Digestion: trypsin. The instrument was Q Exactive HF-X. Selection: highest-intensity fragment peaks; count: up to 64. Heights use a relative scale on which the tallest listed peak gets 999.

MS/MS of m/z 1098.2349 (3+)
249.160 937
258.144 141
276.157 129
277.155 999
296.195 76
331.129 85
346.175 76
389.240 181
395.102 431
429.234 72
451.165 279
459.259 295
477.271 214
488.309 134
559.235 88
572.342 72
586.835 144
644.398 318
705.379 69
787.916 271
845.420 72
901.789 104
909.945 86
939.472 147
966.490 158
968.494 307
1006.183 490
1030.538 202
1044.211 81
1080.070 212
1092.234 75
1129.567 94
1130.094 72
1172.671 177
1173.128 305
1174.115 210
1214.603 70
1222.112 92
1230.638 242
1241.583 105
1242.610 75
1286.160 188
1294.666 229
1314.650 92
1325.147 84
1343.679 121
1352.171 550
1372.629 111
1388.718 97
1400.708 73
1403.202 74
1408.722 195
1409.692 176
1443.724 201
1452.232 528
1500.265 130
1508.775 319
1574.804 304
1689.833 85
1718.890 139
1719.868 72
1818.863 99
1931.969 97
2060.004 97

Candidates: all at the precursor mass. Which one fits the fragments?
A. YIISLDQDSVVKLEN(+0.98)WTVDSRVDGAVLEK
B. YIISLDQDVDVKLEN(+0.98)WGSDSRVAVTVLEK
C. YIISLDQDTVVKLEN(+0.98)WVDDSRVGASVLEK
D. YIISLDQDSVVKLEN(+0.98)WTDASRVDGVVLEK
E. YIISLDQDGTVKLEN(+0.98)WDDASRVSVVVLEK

Option D. The matched b and y ions number 26 for A, 14 for B, 14 for C, 30 for D and 14 for E.

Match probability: 99%
Fragment annotation:
- 277.155: b_2
- 249.160: a_2
- 1352.171: y_24^2
- 1452.232: y_26^2
- 1006.183: y_27^3
- 1508.775: y_27^2
- 644.398: y_6
- 968.494: y_26^3
- 1173.128: y_21^2
- 1574.804: y_14
- 459.259: b_4-H2O
- 787.916: y_14^2
- 1230.638: y_22^2
- 1294.666: y_23^2
- 477.271: b_4
- 1080.070: y_19^2
- 1030.538: y_18^2
- 1443.724: b_26-H2O^2
- 1408.722: y_25^2
- 1286.160: y_23-NH3^2
- 389.240: y_3
- 1172.671: y_11
- 966.490: y_17^2
- 586.835: y_11^2
- 258.144: y_2-H2O
- 1718.890: b_15
- 488.309: y_4
- 1500.265: b_27-H2O^2
- 276.157: y_2
- 1343.679: y_24-NH3^2
- 1818.863: y_16
- 1931.969: y_17
- 1388.718: y_13
- 1222.112: y_22-NH3^2
- 909.945: y_16^2
- 1689.833: y_15
- 1325.147: b_23^2
- 1092.234: prec-H2O^3
- 1403.202: b_25^2
- 845.420: y_15^2
- 572.342: b_5-H2O
- 429.234: ISLD internal
- 705.379: b_6